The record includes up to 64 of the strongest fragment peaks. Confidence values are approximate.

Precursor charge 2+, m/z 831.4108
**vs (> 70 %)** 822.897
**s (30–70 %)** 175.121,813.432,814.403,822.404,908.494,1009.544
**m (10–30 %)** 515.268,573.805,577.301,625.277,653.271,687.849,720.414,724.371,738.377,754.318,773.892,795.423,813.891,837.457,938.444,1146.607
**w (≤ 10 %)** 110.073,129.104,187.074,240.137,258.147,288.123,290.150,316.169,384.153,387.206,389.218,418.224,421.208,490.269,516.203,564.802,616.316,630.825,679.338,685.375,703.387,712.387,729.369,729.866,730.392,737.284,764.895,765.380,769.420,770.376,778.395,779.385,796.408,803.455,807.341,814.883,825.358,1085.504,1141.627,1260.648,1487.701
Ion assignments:
ion	m/z
y1 +R	175.121
y2 +D	290.150
y3 +V	389.218
y4 +T	490.269
y5 +S	577.301
y6 +F	724.371
y7 +L	837.457
y8 +A	908.494
y9 +T	1009.544
y10 +H	1146.607
y10^2	573.805
y11 +N	1260.648
y11^2	630.825
y12^2 +N	687.849
y13^2 +T	738.377
y14^2 +A	773.892
b2 +DA	187.074
b3 +T	288.123
b6 +NNH	653.271
b7 +T	754.318
b8 +A	825.358
b9 +L	938.444
b10 +F	1085.504
b14	1487.701
y10-H2O^2	564.802
y12-NH3^2	679.338
y13-H2O^2	729.369
y13-NH3^2	729.866
y14-H2O^2	764.895
y14-NH3^2	765.380
b4-H2O	384.153
b8-H2O	807.341
a6	625.277
p-H2O^2	822.404
p-NH3^2	822.897
H immonium	110.073
Call: DATNNHTALFSTVDR
Confidence in the match: almost certain
Alternative assignments: n/a
Chemical formula: C69H108N22O26
Monoisotopic mass: 1660.7805 Da
Intensity explained: 69%
Bonds covered: 14 of 14
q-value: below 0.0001
Neutral mass: 1660.807 Da
Order not shown by the fragments: none

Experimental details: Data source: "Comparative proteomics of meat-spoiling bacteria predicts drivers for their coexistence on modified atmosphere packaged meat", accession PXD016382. Conditions of this sample: material: bacterial cells; medium: meat simulation medium; time: exponential growth phase. Peptides were produced with trypsin as the protease. Acquired on Q Exactive HF-X with HCD.